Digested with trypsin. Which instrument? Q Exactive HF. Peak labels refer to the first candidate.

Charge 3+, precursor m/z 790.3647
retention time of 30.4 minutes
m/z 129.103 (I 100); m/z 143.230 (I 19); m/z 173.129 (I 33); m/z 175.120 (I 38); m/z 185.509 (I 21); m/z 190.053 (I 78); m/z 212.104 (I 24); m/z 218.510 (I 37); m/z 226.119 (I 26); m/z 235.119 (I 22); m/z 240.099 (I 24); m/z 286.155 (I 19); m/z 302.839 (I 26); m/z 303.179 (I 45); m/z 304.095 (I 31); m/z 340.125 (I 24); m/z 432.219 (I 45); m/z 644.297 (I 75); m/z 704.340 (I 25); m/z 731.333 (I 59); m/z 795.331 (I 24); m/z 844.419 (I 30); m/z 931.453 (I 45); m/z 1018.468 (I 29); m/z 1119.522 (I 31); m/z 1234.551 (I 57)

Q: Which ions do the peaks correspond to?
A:
| m/z | ion |
|---|---|
| 175.12 | y1 |
| 303.18 | y2 |
| 432.22 | y3 |
| 644.30 | y5 |
| 731.33 | y6 |
| 844.42 | y7 |
| 931.45 | y8 |
| 1018.47 | y9 |
| 1119.52 | y10 |
| 1234.55 | y11 |
| 190.05 | b1 |
| 304.10 | b2 |
| 286.16 | y2-17 |
| 240.10 | b2-64 |
| 212.10 | int(NP) |
| 235.12 | int(PH) |

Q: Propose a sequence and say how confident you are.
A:
1) (+42.01)-M(+15.99)NPHQQNKVDTSSLSPDEQR	99%

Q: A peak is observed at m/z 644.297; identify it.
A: Peak at m/z 644.297, assigned y5: the last 5 residues (PDEQR), charge 1+.

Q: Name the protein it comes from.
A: mRNA stability protein (Aud_008658, A0A8H3PHP0, Aspergillus udagawae), residues 1 to 20; it is shared, with other genes numbering 3.

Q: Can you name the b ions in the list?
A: b1 and b2.

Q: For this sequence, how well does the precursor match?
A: m/z (calc) = 790.3644; error = +0.4 ppm.